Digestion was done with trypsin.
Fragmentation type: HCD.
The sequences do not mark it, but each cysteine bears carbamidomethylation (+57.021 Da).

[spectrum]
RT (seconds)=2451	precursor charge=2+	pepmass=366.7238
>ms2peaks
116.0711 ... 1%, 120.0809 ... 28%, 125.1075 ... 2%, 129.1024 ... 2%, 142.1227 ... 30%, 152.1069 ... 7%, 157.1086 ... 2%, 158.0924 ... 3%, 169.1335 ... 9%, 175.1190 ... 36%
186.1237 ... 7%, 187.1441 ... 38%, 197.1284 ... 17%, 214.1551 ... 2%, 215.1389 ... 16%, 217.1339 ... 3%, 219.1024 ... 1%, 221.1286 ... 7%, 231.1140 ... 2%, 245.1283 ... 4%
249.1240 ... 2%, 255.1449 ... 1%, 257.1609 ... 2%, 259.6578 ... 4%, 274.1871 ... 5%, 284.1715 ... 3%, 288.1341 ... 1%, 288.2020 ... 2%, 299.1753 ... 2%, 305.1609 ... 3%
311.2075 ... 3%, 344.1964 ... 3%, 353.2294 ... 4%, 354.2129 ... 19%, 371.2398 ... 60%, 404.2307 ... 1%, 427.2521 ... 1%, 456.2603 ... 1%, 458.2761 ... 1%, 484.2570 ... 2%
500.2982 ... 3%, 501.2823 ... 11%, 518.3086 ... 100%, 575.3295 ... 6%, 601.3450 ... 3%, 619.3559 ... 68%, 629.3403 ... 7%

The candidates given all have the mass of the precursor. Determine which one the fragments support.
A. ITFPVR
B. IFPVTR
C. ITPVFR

Chosen: A (ITFPVR). Matched b and y ion counts: 7 for A, 2 for B and 5 for C.

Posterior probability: 98%
What each peak is: 518.31 y4, 619.36 y5, 371.24 y3, 187.14 a2, 175.12 y1, 120.08 immonium F, 354.21 y3-NH3, 197.13 b2-H2O, 215.14 b2, 501.28 y4-NH3, 221.13 internal-TF-CO, 274.19 y2, 259.66 y4^2, 245.13 internal-FP, 353.23 y3-H2O, 500.30 y4-H2O, 344.20 b3-H2O, 601.35 y5-H2O, 217.13 internal-FP-CO, 158.09 y1-NH3, 249.12 internal-TF, 231.11 internal-TF-H2O, 157.11 y1-H2O, 257.16 y2-NH3